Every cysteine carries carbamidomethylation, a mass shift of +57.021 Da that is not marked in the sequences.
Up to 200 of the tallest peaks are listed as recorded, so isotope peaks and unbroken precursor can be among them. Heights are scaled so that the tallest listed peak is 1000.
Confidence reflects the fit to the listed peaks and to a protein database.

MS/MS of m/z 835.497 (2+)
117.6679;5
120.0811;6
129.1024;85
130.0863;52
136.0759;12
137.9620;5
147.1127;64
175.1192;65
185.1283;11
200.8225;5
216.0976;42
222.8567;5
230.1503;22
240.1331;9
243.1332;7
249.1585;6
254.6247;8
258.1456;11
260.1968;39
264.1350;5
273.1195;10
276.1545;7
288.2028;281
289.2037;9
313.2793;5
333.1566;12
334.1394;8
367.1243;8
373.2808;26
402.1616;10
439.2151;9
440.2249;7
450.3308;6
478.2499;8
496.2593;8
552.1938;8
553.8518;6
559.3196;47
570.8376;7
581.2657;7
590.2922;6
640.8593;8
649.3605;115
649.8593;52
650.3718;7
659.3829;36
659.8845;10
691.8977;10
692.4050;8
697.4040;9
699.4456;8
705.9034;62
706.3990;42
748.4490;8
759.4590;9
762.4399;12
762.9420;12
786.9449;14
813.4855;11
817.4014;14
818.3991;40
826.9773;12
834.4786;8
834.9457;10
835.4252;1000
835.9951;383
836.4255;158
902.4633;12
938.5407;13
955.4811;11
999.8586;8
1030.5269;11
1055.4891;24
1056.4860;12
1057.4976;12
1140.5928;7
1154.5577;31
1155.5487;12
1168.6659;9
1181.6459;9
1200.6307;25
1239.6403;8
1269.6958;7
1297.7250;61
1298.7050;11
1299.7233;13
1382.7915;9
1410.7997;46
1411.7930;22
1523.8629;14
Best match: TKITVRPDASVELIK - confident, 98%
Chemical formula: C74H132N20O23
Monoisotopic mass: 1668.9774 Da
Intensity explained: 23%
Bond coverage: 7 of 14
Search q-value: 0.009
Protein match: Neuroglian (NEMVEDRAFT_v1g240518, A7RT95)
Taxon: Nematostella vectensis
Measured neutral mass: 1668.979 Da
Order not fixed by the main ion series: T1-K2, I3-R6, P7-D8, A9-V11
What each peak is: 147.11 = y1, 260.20 = y2, 373.28 = y3, 759.46 = y7, 230.15 = b2, 699.45 = b6, 1168.67 = b11, 1297.73 = b12, 649.36 = b12++, 1410.80 = b13, 705.90 = b13++, 1523.86 = b14, 762.44 = b14++, 129.10 = y1-H2O, 130.09 = y1-NH3, 1382.79 = a13, 826.98 = p-NH3++, 240.13 = int ASV-H2O, 258.15 = int ASV, 440.22 = int RPDA, 649.86 = b12++ isotope, 706.40 = b13++ isotope, 762.94 = b14++ isotope, 1411.79 = b13 isotope

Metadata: The specimen is from Nematostella vectensis. The peptides result from digestion with trypsin. Fragmentation was carried out by HCD, with Q Exactive as the instrument.